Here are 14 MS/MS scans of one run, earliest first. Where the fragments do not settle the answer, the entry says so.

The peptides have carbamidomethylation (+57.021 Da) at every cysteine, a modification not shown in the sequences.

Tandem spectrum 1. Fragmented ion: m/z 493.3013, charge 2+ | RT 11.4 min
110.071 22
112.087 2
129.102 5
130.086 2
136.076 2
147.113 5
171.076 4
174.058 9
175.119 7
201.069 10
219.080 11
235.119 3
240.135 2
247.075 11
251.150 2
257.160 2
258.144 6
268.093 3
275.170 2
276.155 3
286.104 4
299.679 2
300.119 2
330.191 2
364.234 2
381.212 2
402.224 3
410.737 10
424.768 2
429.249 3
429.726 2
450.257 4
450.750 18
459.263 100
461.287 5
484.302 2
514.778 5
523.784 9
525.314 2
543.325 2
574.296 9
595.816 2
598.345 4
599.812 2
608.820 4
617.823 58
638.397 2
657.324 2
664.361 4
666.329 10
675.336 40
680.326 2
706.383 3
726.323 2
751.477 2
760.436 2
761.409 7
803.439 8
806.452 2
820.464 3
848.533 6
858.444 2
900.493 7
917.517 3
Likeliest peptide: HPLLHIQK (0.90)
Fragment matches:
147.113,y1
275.170,y2
525.314,y4
638.397,y5
751.477,y6
848.533,y7
424.768,y7²⁺
235.119,b2
461.287,b4
598.345,b5
299.679,b5²⁺
129.102,y1-H2O
130.086,y1-NH3
257.160,y2-H2O
258.144,y2-NH3
330.191,b3-H2O
110.071,imm H

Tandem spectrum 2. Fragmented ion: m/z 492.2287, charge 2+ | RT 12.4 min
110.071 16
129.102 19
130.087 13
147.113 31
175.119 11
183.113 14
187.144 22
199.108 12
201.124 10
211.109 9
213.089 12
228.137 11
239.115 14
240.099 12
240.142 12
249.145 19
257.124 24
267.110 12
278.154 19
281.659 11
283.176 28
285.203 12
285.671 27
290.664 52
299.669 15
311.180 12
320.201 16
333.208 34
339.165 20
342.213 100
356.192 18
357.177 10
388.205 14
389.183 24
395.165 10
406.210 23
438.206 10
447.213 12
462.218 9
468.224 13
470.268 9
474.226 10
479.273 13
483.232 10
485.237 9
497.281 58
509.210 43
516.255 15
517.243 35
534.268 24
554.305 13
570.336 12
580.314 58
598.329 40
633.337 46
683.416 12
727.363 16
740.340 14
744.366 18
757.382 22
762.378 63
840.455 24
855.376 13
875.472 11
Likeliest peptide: KQMEYER (0.85)
Fragment matches:
175.119,y1
855.376,y6
388.205,b3
517.243,b4
483.232,p-H2O²⁺
Probable co-eluting peptide: RKPDTIEVQQMK, charge 3, m/z 491.60; its peaks: y1 147.113, y2 278.154, b2 285.203, y3 406.210, b4 497.281, y4 534.268, b5 598.329, y5 633.337, y6 762.378, b7 840.455

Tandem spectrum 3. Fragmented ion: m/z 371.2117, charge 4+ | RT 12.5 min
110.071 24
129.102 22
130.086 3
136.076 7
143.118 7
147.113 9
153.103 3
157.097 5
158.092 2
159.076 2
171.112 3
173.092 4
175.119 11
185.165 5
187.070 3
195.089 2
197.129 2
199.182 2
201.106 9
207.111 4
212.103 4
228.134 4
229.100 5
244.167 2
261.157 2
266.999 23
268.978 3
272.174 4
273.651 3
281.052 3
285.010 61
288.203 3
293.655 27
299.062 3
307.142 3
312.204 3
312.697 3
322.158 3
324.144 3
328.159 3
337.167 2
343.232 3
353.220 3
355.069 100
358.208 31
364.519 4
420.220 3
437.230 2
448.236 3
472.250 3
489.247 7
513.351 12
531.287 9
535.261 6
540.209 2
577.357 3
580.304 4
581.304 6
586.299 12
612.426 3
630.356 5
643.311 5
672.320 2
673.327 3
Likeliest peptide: AVAEAAVVGHPHPVK (0.90)
Fragment matches:
147.113,y1
343.232,y3
577.357,y5
171.112,b2
129.102,y1-H2O
130.086,y1-NH3
153.103,b2-H2O
143.118,a2
110.071,imm H

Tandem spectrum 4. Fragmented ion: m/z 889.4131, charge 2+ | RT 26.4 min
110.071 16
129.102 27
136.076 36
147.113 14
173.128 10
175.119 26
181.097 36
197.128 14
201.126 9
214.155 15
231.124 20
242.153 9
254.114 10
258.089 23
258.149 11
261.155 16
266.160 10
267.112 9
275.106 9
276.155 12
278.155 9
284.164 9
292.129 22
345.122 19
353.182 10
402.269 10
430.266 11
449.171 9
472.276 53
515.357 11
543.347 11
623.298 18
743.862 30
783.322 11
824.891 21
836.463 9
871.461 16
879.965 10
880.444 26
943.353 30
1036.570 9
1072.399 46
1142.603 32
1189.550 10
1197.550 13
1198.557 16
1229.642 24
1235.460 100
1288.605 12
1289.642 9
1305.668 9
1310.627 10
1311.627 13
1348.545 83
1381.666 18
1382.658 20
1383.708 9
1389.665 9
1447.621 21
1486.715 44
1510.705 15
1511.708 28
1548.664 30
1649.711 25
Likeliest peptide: KTTVLYECCPGYMR (0.90)
Fragment matches:
175.119,y1
623.298,y5
783.322,y6
943.353,y7
1072.399,y8
1235.460,y9
1348.545,y10
1447.621,y11
1548.664,y12
1649.711,y13
430.266,b4
543.347,b5
402.269,a4
515.357,a5
136.076,imm Y

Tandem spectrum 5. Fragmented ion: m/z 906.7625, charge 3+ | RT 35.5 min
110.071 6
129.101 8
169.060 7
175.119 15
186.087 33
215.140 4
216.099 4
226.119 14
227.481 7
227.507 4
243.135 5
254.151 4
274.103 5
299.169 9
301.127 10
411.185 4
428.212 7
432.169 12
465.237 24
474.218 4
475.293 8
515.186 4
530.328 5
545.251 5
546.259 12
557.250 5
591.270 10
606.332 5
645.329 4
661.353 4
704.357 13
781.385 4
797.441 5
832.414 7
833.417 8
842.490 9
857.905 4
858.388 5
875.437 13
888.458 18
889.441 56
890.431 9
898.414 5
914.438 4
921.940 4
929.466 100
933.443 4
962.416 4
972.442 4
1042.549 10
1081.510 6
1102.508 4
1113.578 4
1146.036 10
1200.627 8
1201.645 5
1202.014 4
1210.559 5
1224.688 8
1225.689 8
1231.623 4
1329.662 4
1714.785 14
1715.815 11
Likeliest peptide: ANLEEMSTKPCQESALPQISEAER (0.99)
Fragment matches:
175.119,y1
591.270,y5
704.357,y6
832.414,y7
929.466,y8
465.237,y8²⁺
1042.549,y9
1113.578,y10
1200.627,y11
1329.662,y12
1714.785,y15
857.905,y15²⁺
921.940,y16²⁺
1081.510,y19²⁺
1146.036,y20²⁺
1210.559,y21²⁺
186.087,b2
299.169,b3
428.212,b4
557.250,b5
169.060,b2-NH3
411.185,b4-NH3
215.140,int(LE-CO)
226.119,int(PQ)
243.135,int(LE)
833.417,y7 M+1

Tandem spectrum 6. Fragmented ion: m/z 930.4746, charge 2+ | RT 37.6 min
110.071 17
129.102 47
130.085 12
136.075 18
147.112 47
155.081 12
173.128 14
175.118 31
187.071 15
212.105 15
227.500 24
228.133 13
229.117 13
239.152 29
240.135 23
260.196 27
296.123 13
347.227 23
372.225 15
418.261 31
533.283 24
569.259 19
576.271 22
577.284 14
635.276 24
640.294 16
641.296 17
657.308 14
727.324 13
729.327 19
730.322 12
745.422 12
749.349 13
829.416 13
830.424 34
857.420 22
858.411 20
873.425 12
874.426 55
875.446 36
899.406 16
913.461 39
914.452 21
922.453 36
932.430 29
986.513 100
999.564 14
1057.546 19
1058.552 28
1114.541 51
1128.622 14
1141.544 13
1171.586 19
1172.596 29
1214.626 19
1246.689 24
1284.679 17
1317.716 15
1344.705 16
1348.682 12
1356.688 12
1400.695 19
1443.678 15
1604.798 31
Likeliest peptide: KQGFDLNAPGGEIDASLK (0.99)
Fragment matches:
147.112,y1
260.196,y2
347.227,y3
418.261,y4
533.283,y5
986.513,y10
1057.546,y11
1171.586,y12
1284.679,y13
576.271,b5
874.426,b8
857.420,b17²⁺
129.102,y1-H2O
130.085,y1-NH3
577.284,y12-H2O²⁺
239.152,b2-H2O
240.135,b2-NH3

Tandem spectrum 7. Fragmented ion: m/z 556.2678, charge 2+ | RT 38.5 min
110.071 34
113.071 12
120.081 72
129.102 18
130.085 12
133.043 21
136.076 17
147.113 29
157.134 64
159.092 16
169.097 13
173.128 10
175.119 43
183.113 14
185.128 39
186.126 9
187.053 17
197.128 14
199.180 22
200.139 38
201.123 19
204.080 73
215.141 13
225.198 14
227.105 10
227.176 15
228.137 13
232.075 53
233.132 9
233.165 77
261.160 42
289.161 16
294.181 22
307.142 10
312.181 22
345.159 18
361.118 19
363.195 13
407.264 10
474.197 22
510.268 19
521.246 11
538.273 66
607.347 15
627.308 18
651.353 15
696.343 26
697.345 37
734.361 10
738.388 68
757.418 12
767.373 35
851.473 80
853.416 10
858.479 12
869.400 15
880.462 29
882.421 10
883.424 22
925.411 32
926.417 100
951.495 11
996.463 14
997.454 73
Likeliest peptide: CALCAEIFK (0.99)
Fragment matches:
147.113,y1
294.181,y2
407.264,y3
607.347,y5
767.373,y6
880.462,y7
951.495,y8
232.075,b2
345.159,b3
129.102,y1-H2O
130.085,y1-NH3
133.043,a1
204.080,a2
361.118,int(CAE)
474.197,int(LCAE)
120.081,imm F
Probable co-eluting peptide: LAGGDWFTSR, charge 2, m/z 555.27; its peaks: y1 175.119, b2 185.128, y3 363.195, y4 510.268, y5 696.343, y8 925.411

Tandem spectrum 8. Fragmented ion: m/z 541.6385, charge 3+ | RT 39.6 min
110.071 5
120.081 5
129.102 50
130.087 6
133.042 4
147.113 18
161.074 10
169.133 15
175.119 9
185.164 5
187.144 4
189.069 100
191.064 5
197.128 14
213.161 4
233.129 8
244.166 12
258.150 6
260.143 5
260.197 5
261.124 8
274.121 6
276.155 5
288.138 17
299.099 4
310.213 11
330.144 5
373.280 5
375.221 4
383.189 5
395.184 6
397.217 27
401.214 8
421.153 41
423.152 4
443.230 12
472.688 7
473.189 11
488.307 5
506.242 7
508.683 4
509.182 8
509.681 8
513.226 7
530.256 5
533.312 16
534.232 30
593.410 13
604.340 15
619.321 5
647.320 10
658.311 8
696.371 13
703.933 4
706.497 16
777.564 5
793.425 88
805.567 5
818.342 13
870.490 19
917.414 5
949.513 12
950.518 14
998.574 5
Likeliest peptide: RPLLLLVCQEPER (0.90)
Fragment matches:
175.119,y1
401.214,y3
530.256,y4
658.311,y5
818.342,y6
917.414,y7
593.410,b5
706.497,b6
805.567,b7
513.226,y4-NH3
133.042,imm C(cam)
Probable co-eluting peptide: MGVPYCIIK, charge 2, m/z 540.78; its peaks: y1 147.113, b2 189.069, y2 260.197, b3 288.138, y3 373.280, y4 533.312, y5 696.371, y6 793.425, y8 949.513

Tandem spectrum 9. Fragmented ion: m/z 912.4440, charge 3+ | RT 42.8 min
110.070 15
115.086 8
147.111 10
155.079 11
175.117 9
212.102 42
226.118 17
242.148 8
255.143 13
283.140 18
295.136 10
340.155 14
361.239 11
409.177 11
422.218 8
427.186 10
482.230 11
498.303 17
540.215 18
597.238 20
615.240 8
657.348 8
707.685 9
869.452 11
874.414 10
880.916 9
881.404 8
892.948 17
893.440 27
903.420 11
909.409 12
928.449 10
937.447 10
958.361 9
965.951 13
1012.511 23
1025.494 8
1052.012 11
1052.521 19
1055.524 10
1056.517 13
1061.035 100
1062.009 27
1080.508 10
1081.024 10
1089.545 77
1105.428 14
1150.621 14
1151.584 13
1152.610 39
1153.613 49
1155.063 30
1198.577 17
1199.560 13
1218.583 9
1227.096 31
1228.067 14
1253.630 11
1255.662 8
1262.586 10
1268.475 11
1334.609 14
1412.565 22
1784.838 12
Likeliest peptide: GGPAGSMGPPAAPSSFRPEDELEHLTK (0.90)
Fragment matches:
147.111,y1
361.239,y3
498.303,y4
892.948,y15²⁺
928.449,y16²⁺
1012.511,y18²⁺
1061.035,y19²⁺
1089.545,y20²⁺
1155.063,y21²⁺
1198.577,y22²⁺
1227.096,y23²⁺
1262.586,y24²⁺
212.102,b3
283.140,b4
340.155,b5
427.186,b6
1052.012,y19-H2O²⁺
1052.521,y19-NH3²⁺
1081.024,y20-NH3²⁺
1218.583,y23-NH3²⁺
1253.630,y24-H2O²⁺
409.177,b6-H2O
540.215,b7-H2O
597.238,b8-H2O
255.143,a4
155.079,int(GP)
226.118,int(GPA)
110.070,imm H

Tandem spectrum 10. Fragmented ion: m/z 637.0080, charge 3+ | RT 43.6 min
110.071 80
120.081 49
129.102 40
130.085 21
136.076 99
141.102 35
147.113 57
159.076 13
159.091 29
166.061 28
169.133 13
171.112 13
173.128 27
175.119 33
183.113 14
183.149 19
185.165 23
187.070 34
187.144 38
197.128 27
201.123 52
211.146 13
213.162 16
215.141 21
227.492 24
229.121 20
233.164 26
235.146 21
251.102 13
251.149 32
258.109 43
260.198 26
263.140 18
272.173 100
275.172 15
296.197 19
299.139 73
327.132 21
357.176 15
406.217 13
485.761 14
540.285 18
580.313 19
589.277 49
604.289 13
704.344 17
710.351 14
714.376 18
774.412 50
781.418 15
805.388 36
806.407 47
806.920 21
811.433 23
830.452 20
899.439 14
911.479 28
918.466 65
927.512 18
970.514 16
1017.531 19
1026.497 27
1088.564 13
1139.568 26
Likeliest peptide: IHNSELQHYVLDTVLK (0.60)
Fragment matches:
147.113,y1
260.198,y2
251.149,b2
129.102,y1-H2O
130.085,y1-NH3
805.388,b7-NH3
110.071,imm H
136.076,imm Y

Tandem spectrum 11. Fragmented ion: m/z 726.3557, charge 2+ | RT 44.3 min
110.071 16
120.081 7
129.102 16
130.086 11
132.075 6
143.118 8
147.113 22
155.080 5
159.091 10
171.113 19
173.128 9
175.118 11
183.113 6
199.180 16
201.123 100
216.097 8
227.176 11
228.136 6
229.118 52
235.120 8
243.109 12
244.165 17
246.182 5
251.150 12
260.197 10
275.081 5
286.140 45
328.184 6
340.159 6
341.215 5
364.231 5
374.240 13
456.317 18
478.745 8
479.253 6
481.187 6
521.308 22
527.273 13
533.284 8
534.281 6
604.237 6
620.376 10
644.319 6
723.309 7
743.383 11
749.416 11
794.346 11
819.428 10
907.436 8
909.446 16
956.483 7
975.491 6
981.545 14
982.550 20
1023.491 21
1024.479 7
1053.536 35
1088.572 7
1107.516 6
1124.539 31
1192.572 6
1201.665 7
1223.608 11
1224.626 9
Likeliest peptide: DIVTNCEVFNLK (0.90)
Fragment matches:
147.113,y1
260.197,y2
374.240,y3
521.308,y4
620.376,y5
749.416,y6
909.446,y7
1023.491,y8
1124.539,y9
1223.608,y10
229.118,b2
328.184,b3
129.102,y1-H2O
130.086,y1-NH3
1107.516,y9-NH3
201.123,a2
216.097,int(TN)
228.136,int(NL)
275.081,int(NC)
120.081,imm F

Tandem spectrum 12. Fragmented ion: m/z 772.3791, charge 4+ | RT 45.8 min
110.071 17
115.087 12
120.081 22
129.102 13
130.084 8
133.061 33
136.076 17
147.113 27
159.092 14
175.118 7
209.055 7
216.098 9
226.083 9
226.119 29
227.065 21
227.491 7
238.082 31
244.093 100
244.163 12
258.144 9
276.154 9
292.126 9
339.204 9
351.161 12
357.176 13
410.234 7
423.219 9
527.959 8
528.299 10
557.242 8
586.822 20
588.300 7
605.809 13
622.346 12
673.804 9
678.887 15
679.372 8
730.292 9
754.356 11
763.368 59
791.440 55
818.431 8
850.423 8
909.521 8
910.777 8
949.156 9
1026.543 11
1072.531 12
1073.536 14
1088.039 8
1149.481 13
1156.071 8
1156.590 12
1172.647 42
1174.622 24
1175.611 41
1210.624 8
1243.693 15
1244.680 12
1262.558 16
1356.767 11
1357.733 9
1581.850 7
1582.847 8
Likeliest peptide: DQLYQQHYQWDPQLAPTRPQGLFEK (0.90)
Fragment matches:
147.113,y1
276.154,y2
423.219,y3
818.431,y7
1172.647,y10
586.822,y10²⁺
1243.693,y11
622.346,y11²⁺
1356.767,y12
678.887,y12²⁺
1581.850,y14
791.440,y14²⁺
527.959,y14³⁺
1156.071,y19²⁺
910.777,y22³⁺
244.093,b2
357.176,b3
129.102,y1-H2O
130.084,y1-NH3
258.144,y2-H2O
226.083,b2-H2O
227.065,b2-NH3
216.098,a2
226.119,int(PQ)
292.126,int(YQ)
339.204,int(PQL)
557.242,int(YQQH)
110.071,imm H
120.081,imm F
136.076,imm Y
159.092,imm W
1582.847,y14 M+1

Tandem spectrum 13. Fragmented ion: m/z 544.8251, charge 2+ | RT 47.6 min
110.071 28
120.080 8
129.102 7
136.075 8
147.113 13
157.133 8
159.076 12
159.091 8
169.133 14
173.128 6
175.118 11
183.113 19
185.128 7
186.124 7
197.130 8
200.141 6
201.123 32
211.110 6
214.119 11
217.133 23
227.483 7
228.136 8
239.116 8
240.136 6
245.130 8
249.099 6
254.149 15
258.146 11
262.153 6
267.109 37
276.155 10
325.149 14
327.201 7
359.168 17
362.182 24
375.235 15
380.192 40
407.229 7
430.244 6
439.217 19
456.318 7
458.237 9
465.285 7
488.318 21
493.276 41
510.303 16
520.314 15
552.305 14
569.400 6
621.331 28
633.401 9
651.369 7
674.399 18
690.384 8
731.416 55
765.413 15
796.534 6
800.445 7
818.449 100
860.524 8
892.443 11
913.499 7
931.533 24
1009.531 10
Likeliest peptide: EVNLILM(+15.99)LK (0.90)
Fragment matches:
147.113,y1
407.229,y3
520.314,y4
633.401,y5
860.524,y7
129.102,y1-H2O
456.318,y4-CH4SO
569.400,y5-CH4SO
211.110,b2-H2O
325.149,b3-H2O
439.217,b4-NH3
552.305,b5-NH3
201.123,a2
Probable co-eluting peptide: HELLQPFNVLYEK, charge 3, m/z 543.96; its peaks: b2 267.109, y2 276.155, b3 380.192, b4 493.276, b5 621.331, y5 651.369, y6 765.413, y8 1009.531

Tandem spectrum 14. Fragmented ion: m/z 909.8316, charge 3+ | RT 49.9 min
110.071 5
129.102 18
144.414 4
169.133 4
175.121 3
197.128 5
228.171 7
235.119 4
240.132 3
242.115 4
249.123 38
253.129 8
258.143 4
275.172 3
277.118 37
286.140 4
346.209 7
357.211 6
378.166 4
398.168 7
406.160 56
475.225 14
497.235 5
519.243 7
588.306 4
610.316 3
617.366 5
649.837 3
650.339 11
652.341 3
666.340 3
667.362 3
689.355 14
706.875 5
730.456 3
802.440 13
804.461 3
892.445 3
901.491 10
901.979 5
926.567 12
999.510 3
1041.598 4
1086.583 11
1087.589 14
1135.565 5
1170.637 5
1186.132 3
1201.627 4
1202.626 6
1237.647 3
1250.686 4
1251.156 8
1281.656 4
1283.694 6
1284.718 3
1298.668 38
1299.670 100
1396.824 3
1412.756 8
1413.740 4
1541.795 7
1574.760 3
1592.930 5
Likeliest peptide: VKEWVNQNHPVLLEDPVLSAIAQK (0.90)
Fragment matches:
275.172,y2
346.209,y3
617.366,y6
730.456,y7
926.567,y9
1041.598,y10
1170.637,y11
1396.824,y13
1592.930,y15
1186.132,y21²⁺
1250.686,y22²⁺
228.171,b2
357.211,b3
1135.565,b9
666.340,b11²⁺
999.510,b17²⁺
129.102,y1-H2O
258.143,y2-NH3
892.445,b15-H2O²⁺
110.071,imm H

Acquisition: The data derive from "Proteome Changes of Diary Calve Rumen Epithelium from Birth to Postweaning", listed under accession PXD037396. In terms of species, the sample is from Bos taurus. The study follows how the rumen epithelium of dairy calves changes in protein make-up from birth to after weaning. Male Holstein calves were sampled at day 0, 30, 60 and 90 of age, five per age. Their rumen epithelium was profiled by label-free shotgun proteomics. The sample: strain: Holstein; material: rumen epithelium. Proteins were cut into peptides with trypsin. Acquisition details: instrument Q Exactive HF, fragmentation HCD.